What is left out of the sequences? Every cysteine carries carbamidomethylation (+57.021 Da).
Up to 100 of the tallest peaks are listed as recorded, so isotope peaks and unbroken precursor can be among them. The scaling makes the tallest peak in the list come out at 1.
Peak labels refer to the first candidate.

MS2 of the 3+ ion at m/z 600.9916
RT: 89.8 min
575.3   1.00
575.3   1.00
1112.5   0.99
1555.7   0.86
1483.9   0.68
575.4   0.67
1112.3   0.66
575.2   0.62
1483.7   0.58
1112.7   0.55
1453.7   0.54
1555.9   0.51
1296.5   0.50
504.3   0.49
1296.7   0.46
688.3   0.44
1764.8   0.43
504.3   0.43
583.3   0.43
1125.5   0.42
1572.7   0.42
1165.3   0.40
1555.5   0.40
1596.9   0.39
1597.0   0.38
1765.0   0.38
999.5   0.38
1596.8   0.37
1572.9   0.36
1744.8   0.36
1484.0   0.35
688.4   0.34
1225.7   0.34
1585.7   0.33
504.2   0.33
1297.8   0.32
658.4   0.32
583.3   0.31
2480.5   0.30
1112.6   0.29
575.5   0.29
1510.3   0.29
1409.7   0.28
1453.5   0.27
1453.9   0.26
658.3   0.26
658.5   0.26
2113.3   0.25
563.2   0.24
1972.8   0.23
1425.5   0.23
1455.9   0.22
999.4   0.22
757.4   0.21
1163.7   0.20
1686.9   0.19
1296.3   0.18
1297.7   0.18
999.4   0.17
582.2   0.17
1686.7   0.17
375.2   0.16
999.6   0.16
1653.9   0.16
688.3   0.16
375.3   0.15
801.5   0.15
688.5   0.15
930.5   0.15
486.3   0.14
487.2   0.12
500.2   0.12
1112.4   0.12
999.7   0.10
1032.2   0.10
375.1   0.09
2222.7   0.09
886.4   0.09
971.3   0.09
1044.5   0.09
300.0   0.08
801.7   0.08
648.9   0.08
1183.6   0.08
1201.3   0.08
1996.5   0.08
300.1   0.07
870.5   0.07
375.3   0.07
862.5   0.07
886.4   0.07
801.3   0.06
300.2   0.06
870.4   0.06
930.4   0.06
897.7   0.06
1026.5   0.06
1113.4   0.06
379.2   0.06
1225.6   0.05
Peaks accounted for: 300.0 -> b3, 486.3 -> b5, 563.2 -> b12-H2O^2+, 658.3 -> y6, 757.4 -> y7, 886.4 -> b9, 1044.5 -> y10 or b11, 1555.7 -> b16
Proposed peptides:
1. ADIGEGLTEGTVAEVLVK - weak, 55%
2. something else - weak, 45%

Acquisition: The study covers Mycoplasmoides genitalium G37 and Mycoplasma mycoides subsp. capri str. GM12. Recorded for this sample: strain: JCVI-Syn3A; material: membrane-enriched cell fraction; genotype: synthetic minimal genome; medium: SP4 medium with 3 mg/mL maltose; time: stationary phase; extract: trypsin/Lys-C digest, C18 cleanup. Protease used: trypsin. Mass spectrometer: LTQ Orbitrap Velos Pro. Expect fragment mass errors of up to 0.5 m/z.